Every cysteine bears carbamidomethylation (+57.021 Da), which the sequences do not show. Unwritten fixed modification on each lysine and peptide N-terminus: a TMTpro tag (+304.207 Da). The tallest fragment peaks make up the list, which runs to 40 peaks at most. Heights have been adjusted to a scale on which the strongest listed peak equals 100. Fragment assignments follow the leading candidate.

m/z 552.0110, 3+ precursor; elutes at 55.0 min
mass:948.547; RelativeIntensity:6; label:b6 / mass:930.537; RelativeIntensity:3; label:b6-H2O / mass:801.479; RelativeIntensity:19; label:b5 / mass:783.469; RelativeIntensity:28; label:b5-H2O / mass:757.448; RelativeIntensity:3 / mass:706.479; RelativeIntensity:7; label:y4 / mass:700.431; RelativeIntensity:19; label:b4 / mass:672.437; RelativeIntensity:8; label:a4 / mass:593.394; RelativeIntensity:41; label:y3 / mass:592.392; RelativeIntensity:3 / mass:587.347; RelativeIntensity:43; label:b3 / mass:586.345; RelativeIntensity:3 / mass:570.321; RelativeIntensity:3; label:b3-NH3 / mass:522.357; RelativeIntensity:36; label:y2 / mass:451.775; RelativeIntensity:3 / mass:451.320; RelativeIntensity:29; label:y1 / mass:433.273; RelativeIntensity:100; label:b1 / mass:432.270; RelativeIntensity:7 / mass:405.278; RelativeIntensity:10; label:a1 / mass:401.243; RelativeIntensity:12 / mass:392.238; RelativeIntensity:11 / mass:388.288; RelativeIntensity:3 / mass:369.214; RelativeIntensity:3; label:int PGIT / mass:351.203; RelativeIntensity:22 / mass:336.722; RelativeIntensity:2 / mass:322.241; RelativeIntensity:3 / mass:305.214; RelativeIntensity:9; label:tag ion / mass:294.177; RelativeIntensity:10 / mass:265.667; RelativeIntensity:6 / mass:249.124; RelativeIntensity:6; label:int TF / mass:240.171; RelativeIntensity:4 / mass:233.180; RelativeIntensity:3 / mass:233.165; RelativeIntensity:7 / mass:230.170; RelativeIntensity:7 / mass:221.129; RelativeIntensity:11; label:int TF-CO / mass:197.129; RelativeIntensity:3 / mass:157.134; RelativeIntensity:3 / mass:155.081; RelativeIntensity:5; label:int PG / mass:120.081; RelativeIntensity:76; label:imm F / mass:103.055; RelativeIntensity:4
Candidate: QPGITFIAAK
Confidence: firm, 99%
Modified residues: only the fixed ones
Theoretical neutral mass: 1653.0111 Da
Error: +0.1 ppm
Share of listed intensity explained: 80%
Backbone bonds with an ion: 8 of 9
Observed mass: 1653.011 Da
Order taken from the database: P2-G3

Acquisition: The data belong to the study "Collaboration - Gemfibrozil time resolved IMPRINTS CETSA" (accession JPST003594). Source organism: Homo sapiens. Sample conditions: strain: PC3; fraction: 18. The digestion used trypsin. Instrument: Q Exactive (fragmentation by HCD).